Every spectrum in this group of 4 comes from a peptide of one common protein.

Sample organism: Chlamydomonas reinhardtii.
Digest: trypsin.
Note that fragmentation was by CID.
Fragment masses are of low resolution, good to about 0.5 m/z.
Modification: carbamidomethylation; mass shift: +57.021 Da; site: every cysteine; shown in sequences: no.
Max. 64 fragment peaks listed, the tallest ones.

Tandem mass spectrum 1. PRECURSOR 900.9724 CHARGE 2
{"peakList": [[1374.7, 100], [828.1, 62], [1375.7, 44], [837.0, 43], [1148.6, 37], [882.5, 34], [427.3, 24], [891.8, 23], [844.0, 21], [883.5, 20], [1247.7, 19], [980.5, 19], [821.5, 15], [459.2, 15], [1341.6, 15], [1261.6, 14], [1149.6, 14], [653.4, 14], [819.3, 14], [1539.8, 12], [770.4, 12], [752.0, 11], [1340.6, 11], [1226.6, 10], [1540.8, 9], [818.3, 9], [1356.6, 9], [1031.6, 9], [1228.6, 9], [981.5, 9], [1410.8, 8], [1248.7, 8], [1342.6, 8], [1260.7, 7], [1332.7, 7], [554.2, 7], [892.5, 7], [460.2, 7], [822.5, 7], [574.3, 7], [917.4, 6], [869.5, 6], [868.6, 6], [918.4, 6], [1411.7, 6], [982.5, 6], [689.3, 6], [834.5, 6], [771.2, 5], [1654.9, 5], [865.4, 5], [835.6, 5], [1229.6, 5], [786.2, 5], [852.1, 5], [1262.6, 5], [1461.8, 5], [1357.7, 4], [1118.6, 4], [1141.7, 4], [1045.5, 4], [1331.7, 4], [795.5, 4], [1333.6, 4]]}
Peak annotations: 554.2 [y4], 770.4 [y6], 980.5 [y8], 1148.6 [y10], 1374.7 [y12], 752.0 [y13^2], 837.0 [y15^2], 427.3 [b4], 653.4 [b6], 821.5 [b8], 1031.6 [b10], 1118.6 [b11], 1247.7 [b12], 1410.8 [b13], 1539.8 [b14], 865.4 [y7-18], 1260.7 [y11-17], 1356.6 [y12-18], 828.1 [b15^2 or y15-18^2], 891.8 [precursor-18^2], 771.2 [y6 M+1], 822.5 [b8 M+1], 981.5 [y8 M+1], 1149.6 [y10 M+1], 1248.7 [b12 M+1], 1375.7 [y12 M+1], 1411.7 [b13 M+1], 1540.8 [b14 M+1]
Candidates:
  KGLKPEPAPLSEYEDK, probability 0.99

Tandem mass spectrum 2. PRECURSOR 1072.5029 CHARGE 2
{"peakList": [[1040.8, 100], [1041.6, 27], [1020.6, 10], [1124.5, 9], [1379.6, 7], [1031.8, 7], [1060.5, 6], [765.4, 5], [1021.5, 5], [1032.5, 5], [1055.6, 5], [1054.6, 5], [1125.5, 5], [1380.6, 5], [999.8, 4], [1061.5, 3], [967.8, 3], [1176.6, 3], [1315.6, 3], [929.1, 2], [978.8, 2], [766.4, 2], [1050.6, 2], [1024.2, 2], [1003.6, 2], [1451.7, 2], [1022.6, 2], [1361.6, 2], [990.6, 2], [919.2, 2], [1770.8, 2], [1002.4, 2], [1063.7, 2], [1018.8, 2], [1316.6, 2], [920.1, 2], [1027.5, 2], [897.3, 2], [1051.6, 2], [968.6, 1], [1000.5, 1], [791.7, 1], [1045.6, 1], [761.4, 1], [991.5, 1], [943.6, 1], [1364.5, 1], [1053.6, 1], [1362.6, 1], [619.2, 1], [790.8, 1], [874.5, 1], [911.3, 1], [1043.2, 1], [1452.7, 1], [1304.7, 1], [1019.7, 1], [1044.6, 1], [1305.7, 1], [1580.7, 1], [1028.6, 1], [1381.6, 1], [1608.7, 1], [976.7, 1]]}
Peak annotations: 765.4 [y6], 1020.6 [y9], 1176.6 [y10], 929.1 [y15^2], 1124.5 [b9], 1379.6 [b12], 766.4 [y6 M+1], 1021.5 [y9 M+1], 1125.5 [b9 M+1], 1380.6 [b12 M+1]
Candidates:
  GMVFEEM[+15.9949]QRPGTPMYNIK, probability 0.99

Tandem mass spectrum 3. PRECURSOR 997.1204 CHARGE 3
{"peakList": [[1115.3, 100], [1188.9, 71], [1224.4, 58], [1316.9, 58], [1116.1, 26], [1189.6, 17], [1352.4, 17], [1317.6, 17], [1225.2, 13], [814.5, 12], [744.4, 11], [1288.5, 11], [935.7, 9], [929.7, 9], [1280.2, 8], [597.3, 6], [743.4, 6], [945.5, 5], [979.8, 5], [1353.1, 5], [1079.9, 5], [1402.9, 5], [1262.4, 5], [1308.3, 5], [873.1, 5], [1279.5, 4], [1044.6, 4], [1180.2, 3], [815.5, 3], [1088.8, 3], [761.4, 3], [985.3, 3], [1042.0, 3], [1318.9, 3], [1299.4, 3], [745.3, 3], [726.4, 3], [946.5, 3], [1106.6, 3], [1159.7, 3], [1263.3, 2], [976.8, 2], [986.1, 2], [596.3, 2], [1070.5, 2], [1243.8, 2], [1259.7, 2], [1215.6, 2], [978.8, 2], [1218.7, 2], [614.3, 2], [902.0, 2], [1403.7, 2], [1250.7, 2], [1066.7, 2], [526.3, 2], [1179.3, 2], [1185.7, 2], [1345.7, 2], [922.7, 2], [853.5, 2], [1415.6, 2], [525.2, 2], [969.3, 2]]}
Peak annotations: 814.5 [y7], 945.5 [y8], 1044.6 [y9], 1159.7 [y10], 1345.7 [y11], 873.1 [y14^2], 1066.7 [y17^2], 1115.3 [y18^2], 1188.9 [y19^2], 1224.4 [y20^2], 1288.5 [y21^2], 1316.9 [y22^2], 1352.4 [y23^2], 1402.9 [y24^2], 935.7 [y24^3], 614.3 [b7], 761.4 [b8], 1259.7 [b22^2], 526.3 [b6-17], 596.3 [b7-18], 597.3 [b7-17], 743.4 [b8-18], 744.4 [b8-17], 815.5 [y7 M+1], 946.5 [y8 M+1]
Candidates:
  ANTAGQAFPQCVFDHWDVMPMNPLDK, probability 0.99

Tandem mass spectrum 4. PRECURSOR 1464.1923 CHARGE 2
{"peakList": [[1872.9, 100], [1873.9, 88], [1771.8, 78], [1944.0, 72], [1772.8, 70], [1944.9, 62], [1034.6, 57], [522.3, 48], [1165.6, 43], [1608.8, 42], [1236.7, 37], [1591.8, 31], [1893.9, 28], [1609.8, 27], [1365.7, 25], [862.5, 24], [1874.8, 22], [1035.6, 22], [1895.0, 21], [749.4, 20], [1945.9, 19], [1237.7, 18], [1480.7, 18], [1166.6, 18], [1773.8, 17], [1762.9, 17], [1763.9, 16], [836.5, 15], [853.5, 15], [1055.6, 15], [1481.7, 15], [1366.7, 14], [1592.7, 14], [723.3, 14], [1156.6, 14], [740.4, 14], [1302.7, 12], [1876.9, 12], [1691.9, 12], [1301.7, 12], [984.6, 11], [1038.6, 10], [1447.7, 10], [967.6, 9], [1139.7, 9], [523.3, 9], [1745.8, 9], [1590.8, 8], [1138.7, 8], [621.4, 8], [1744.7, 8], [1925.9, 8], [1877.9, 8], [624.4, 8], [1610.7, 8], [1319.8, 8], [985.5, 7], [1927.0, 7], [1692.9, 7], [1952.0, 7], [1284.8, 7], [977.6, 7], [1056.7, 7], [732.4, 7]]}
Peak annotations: 522.3 [y4], 621.4 [y5], 749.4 [y6], 862.5 [y7], 977.6 [y8], 1034.6 [y9], 1165.6 [y10], 1236.7 [y11], 1365.7 [y12], 1480.7 [y13], 1608.8 [y14], 1771.8 [y15], 1872.9 [y16], 1944.0 [y17], 740.4 [b7], 853.5 [b8], 984.6 [b9], 1055.6 [b10], 1156.6 [b11], 1319.8 [b12], 1447.7 [b13], 1691.9 [b15], 1762.9 [b16], 1893.9 [b17], 732.4 [y6-17], 1590.8 [y14-18], 1591.8 [y14-17], 1925.9 [y17-18], 1284.8 [y23-18^2], 624.4 [b6-17], 723.3 [b7-17], 836.5 [b8-17], 967.6 [b9-17], 1038.6 [b10-17], 1138.7 [b11-18], 1139.7 [b11-17], 1301.7 [b12-18], 1302.7 [b12-17], 1876.9 [b17-17], 523.3 [y4 M+1], 985.5 [b9 M+1], 1035.6 [y9 M+1], 1056.7 [b10 M+1], 1166.6 [y10 M+1], 1237.7 [y11 M+1], 1366.7 [y12 M+1], 1481.7 [y13 M+1], 1592.7 [y14-17 M+1], 1609.8 [y14 M+1], 1692.9 [b15 M+1], 1763.9 [b16 M+1], 1772.8 [y15 M+1], 1873.9 [y16 M+1], 1877.9 [b17-17 M+1], 1895.0 [b17 M+1], 1944.9 [y17 M+1]
Candidates:
  VIENANVIMATYQDEAMGDIQVYPDK, probability 0.99

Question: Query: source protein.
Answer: Elongation factor Tu, chloroplastic (CHLRE_12g516200v5, A8JHX9).

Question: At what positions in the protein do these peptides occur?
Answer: VIENANVIMATYQDEAMGDIQVYPDK (181-206), GMVFEEMQRPGTPMYNIK (755-772), ANTAGQAFPQCVFDHWDVMPMNPLDK (789-814), KGLKPEPAPLSEYEDK (829-844).

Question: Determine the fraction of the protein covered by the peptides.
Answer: 86 of 845 residues covered (10%).